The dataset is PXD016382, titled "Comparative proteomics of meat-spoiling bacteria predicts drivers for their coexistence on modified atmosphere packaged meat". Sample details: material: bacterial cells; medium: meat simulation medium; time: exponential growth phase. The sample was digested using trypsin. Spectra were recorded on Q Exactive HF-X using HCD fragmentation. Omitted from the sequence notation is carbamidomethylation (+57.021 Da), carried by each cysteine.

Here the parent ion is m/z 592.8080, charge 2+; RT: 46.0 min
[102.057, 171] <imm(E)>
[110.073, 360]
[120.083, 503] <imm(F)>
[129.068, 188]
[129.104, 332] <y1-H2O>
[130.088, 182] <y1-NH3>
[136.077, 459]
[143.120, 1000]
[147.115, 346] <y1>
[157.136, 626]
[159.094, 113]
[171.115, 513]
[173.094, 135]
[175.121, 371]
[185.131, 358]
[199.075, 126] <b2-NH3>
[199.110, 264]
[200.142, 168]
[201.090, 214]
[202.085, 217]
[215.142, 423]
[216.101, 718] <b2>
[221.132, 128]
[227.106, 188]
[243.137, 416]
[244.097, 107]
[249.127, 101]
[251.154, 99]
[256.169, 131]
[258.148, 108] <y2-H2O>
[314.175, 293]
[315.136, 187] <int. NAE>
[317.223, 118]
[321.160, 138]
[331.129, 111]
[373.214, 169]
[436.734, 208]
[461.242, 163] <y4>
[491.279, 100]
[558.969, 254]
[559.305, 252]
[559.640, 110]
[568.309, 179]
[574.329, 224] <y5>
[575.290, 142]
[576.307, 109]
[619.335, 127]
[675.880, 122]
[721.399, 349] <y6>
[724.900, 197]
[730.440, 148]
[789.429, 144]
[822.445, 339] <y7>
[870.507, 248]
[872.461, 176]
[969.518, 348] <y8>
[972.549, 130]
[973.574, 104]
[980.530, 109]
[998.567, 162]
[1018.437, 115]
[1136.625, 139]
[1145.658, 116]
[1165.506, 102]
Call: TNFTFINAEK (99%)
Molecular formula: C54H81N13O17; Monoisotopic mass: 1183.5873 Da; Precursor error: +11.9 ppm; Backbone bonds with an ion: 6 of 9; Protein's organism: Carnobacterium maltaromaticum
Likely interfering peptide: IEAILTGVTAHAGVAPEK (3+, m/z 593.01): 243.137 -> b2; 314.175 -> b3; 373.214 -> y3; 980.530 -> y10; 1136.625 -> y12